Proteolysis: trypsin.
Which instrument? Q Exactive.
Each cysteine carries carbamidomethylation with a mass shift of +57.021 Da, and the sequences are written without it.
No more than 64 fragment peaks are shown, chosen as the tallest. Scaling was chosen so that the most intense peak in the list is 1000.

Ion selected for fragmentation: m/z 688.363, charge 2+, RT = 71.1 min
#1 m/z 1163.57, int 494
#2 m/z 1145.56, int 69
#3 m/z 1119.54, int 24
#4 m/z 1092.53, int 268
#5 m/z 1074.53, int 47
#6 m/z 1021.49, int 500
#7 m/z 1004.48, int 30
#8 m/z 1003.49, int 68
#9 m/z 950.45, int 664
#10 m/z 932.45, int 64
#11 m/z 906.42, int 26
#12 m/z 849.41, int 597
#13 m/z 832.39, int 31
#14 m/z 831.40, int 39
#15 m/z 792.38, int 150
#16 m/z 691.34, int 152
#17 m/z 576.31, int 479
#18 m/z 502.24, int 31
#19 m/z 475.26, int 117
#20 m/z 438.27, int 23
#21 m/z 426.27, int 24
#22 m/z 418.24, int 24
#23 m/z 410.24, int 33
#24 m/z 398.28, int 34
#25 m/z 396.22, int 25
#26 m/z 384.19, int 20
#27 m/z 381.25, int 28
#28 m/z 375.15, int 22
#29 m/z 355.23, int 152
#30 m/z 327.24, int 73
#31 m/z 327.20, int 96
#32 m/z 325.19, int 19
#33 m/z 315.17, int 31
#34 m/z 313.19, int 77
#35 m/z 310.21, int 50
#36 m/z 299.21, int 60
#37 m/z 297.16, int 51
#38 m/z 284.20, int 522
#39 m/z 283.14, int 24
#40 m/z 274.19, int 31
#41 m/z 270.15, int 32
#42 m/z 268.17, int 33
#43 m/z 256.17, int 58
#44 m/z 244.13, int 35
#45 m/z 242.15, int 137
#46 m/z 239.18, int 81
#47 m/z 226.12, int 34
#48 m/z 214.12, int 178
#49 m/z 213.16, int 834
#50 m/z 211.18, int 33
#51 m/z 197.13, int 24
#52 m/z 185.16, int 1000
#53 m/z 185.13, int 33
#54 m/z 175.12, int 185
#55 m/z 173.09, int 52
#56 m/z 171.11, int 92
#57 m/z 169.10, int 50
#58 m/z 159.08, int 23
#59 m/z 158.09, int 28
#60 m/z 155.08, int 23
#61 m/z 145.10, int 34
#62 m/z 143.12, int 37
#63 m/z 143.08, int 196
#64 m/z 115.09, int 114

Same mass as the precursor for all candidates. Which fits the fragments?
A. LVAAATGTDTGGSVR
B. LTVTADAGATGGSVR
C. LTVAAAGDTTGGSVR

The answer is A, LVAAATGTDTGGSVR. b and y ion matches: 16 for A, 5 for B and 7 for C.

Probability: 99%
What each peak is: 185.16 [a2], 213.16 [b2], 950.45 [y10], 849.41 [y9], 284.20 [b3], 1021.49 [y11], 1163.57 [y13], 576.31 [y6], 1092.53 [y12], 143.08 [internal AA], 175.12 [y1], 214.12 [internal AAA], 355.23 [b4], 691.34 [y7], 792.38 [y8], 242.15 [internal VAA], 475.26 [y5], 115.09 [internal AA-CO], 171.11 [internal VA], 313.19 [internal VAAA], 327.24 [a4], 1145.56 [y13-H2O], 1003.49 [y11-H2O], 932.45 [y10-H2O], 173.09 [internal AT], 1074.53 [y12-H2O], 831.40 [y9-H2O], 143.12 [internal VA-CO], 244.13 [internal AAT], 145.10 [internal AT-CO], 398.28 [a5], 226.12 [internal AAT-H2O], 502.24 [y11-H2O 2+], 832.39 [y9-NH3], 274.19 [y2], 315.17 [internal AAAT], 158.09 [y1-NH3], 426.27 [b5], 418.24 [y4], 159.08 [internal TG], 155.08 [internal AT-H2O], 375.15 [internal TGTD]